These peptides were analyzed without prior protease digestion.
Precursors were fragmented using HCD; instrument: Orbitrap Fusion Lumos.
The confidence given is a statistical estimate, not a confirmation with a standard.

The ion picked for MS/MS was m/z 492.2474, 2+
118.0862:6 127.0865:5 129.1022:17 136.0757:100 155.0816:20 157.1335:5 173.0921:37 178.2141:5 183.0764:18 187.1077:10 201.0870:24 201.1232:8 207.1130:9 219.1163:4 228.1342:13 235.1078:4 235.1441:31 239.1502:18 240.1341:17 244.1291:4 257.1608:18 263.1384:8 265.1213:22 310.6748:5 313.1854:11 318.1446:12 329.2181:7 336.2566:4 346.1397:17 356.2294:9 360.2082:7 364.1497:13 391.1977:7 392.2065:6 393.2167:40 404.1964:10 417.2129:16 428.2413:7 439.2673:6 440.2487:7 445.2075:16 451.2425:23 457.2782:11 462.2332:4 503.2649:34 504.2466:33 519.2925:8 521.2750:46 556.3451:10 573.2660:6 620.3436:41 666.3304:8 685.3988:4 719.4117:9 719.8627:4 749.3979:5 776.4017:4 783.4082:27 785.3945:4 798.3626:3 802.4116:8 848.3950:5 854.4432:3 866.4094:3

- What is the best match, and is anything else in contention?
  EAYVQKM[Oxidation]V
P(correct): 99%

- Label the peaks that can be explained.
  118.0862: y1, 136.0757: Y immonium, 173.0921: a2, 183.0764: b2-H2O, 201.0870: b2, 201.1232: y2-CH4SO, 207.1130: internal AY-CO, 228.1342: internal VQ, 235.1078: internal AY, 235.1441: internal YV-CO, 257.1608: internal QK, 263.1384: internal YV, 265.1213: y2, 310.6748: y5^2+, 329.2181: y3-CH4SO, 346.1397: b3-H2O, 356.2294: internal VQK, 360.2082: y6-CH4SO^2+, 364.1497: b3, 391.1977: internal YVQ, 392.2065: y6^2+, 393.2167: y3, 404.1964: internal QKM[Oxidation], 445.2075: b4-H2O, 457.2782: y4-CH4SO, 462.2332: internal AYVQ, 503.2649: y4-H2O, 504.2466: y4-NH3, 519.2925: internal YVQK, 521.2750: y4, 556.3451: y5-CH4SO, 573.2660: b5-H2O, 620.3436: y5, 719.4117: y6-CH4SO, 783.4082: y6, 802.4116: b7-CH4SO, 848.3950: b7-H2O, 854.4432: y7, 866.4094: b7

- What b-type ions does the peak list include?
  b2, b3 and b7.

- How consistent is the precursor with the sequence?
  The mass error is +0.9 ppm, as the calculated m/z is 492.2470.